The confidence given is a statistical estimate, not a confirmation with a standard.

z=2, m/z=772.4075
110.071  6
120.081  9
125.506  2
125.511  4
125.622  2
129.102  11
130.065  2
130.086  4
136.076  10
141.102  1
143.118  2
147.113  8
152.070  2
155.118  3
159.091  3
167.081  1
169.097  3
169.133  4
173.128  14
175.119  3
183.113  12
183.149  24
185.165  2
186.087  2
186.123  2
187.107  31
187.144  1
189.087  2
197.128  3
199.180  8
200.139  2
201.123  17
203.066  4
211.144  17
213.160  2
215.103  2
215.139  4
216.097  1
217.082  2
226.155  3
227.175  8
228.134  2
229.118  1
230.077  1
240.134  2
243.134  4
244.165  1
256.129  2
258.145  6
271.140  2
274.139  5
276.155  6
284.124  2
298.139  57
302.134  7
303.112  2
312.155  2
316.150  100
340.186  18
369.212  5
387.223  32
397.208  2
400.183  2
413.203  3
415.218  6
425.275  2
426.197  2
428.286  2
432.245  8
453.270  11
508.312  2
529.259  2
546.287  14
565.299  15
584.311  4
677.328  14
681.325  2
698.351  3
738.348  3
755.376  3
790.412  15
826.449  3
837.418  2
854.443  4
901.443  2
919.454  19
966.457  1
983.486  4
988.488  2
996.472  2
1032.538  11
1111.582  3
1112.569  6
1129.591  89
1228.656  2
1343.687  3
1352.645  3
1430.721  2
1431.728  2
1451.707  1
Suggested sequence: LSDVPLELMNGVEK (confident, 99%)
PTMs: none
Calculated monoisotopic mass: 1542.7963 Da
Mass error: +2.7 ppm
Share of listed intensity explained: 81%
Bonds covered: 12 of 13
From protein: Phospho-2-dehydro-3-deoxyheptonate aldolase (Cthe_1795, A3DGD7)
Organism: Acetivibrio thermocellus
Precursor neutral mass: 1542.800 Da
Fragment ions:
y1 +K	147.113
y2 +E	276.155
y4 +GV	432.245
y5 +N	546.287
y6 +M	677.328
y7 +L	790.412
y8 +E	919.454
y9 +L	1032.538
y10 +P	1129.591
y10++	565.299
y11 +V	1228.656
y12 +D	1343.687
y13 +S	1430.721
b2 +LS	201.123
b3 +D	316.150
b4 +V	415.218
b10	1112.569
y1-H2O	129.102
y1-NH3	130.086
y2-H2O	258.145
y5-NH3	529.259
y8-H2O	901.443
y10-H2O	1111.582
b2-H2O	183.113
b3-H2O	298.139
b4-H2O	397.208
a2	173.128
a4	387.223
int. VP-CO	169.133
int. PL-CO	183.149
int. DV-CO	187.107
int. VP	197.128
int. SD	203.066
int. PL	211.144
int. DV	215.103
int. LE-CO	215.139
int. VE	229.118
int. LE	243.134
int. NGV	271.140
int. SDV-H2O	284.124
int. SDV	302.134
int. MNG	303.112
int. DVP	312.155
int. PLE	340.186
int. NGVE	400.183
int. PLEL	453.270
int. PLELM	584.311
int. PLELMN	698.351
y13 13C	1431.728

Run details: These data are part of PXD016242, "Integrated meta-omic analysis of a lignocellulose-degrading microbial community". Experimental condition: organism: SEM1b microbial consortium (Ruminiclostridium thermocellum, Coprothermobacter proteolyticus, Methanothermobacter thermautotrophicus and others); material: cells from culture; medium: spruce cellulose medium; time: 13 h. Digestion: trypsin. Measured on Q Exactive (HCD).